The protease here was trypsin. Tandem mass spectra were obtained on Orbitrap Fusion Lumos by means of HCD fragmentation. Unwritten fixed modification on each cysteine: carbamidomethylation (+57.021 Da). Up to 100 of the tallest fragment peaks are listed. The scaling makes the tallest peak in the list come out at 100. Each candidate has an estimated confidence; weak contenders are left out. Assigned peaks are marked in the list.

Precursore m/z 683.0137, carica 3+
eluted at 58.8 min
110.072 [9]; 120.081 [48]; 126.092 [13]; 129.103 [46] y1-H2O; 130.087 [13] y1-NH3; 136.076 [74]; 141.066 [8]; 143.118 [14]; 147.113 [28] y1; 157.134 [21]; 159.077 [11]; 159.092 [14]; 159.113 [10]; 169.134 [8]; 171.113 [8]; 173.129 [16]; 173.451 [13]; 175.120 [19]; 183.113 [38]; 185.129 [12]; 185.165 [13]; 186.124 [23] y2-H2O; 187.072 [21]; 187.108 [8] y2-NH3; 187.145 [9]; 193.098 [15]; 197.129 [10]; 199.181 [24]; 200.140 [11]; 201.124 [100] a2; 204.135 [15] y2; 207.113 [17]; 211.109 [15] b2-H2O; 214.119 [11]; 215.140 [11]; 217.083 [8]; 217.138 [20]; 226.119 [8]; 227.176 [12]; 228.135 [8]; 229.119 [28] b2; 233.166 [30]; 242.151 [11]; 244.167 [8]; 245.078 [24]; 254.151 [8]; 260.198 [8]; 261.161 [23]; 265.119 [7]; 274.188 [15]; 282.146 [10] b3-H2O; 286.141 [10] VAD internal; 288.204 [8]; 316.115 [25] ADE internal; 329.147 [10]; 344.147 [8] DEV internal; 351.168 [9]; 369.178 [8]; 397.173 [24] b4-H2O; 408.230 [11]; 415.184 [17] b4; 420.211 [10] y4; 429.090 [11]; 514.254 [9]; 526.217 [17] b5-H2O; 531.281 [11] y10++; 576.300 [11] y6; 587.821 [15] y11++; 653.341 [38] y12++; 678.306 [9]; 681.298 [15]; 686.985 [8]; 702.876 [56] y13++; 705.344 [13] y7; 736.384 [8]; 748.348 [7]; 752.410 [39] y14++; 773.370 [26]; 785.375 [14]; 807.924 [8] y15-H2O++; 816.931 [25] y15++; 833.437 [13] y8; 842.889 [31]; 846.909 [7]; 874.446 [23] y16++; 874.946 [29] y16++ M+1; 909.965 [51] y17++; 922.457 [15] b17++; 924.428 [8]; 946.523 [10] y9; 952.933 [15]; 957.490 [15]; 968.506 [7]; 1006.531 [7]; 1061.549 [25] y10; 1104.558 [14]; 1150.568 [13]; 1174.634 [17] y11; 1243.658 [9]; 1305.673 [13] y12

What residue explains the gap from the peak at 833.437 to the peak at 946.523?
A difference of 113.086 is observed; it matches leucine or isoleucine (L/I), residue mass 113.084.

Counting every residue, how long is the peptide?
Length: 19 residues.

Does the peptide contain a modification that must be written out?
None.

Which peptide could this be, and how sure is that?
EVADEVVMIDIKEGVSEGK
Certainty: 99%

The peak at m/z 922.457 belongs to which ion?
At m/z 922.457: b17++, corresponding to the first 17 residues (EVADEVVMIDIKEGVSE), charge 2+.

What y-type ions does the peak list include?
y1, y2, y4, y6, y7, y8, y9, y10, y11, y12, y13, y14, y15, y16 and y17.

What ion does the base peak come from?
m/z 201.124 is identified as a2, representing the first 2 residues (EV), charge 1+, minus CO.

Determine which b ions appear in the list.
b2, b4 and b17.